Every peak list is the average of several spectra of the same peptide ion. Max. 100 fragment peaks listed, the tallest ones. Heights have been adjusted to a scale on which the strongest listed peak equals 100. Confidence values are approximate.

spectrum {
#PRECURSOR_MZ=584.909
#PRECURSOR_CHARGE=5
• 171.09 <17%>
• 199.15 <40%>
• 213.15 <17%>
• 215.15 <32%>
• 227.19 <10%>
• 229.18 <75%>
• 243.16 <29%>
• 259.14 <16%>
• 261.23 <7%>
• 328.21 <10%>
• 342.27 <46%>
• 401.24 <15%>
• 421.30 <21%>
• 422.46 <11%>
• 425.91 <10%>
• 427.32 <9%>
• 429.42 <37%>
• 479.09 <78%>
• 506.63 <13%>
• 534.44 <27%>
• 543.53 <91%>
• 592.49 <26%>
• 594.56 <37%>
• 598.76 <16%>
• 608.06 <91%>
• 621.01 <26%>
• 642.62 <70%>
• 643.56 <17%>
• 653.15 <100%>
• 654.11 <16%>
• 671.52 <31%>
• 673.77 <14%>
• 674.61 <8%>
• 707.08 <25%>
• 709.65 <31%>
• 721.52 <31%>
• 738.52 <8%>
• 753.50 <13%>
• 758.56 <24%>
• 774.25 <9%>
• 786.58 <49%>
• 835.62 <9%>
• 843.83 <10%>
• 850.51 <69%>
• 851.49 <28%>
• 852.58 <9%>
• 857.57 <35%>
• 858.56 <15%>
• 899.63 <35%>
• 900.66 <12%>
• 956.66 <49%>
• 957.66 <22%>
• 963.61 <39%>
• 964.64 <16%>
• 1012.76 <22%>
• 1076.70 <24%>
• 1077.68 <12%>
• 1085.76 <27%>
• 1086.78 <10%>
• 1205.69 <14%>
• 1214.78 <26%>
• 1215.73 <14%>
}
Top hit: AVLHIHSVVEEC(cam)EIVELIEEIGM(ox)KK
Probability correct: 99%
Calculated mass: 2919.5086 Da; Intensity explained: 58%
Fragment annotation:
mz,ion
171.09,b2
421.30,b4
425.91,y7(2+)
429.42,b8(2+)
479.09,b9(2+)
534.44,b5
543.53,b10(2+)
592.49,y5
608.06,b11(2+)
653.15,y11(2+)
671.52,b6
709.65,y12(2+)
721.52,y6
758.56,b7
774.25,y13(2+)
850.51,y7
851.49,y7 iso1
857.57,b8
956.66,b9
957.66,b9 iso1
963.61,y8
964.64,y8 iso1
1076.70,y9
1077.68,y9 iso1
1085.76,b10
1086.78,b10 iso1
1205.69,y10
1214.78,b11
1215.73,b11 iso1

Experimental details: In terms of species, the sample is from Zea mays. MS2 fragmentation method: HCD. Fragments were measured at unit resolution, so match them within 0.5 m/z.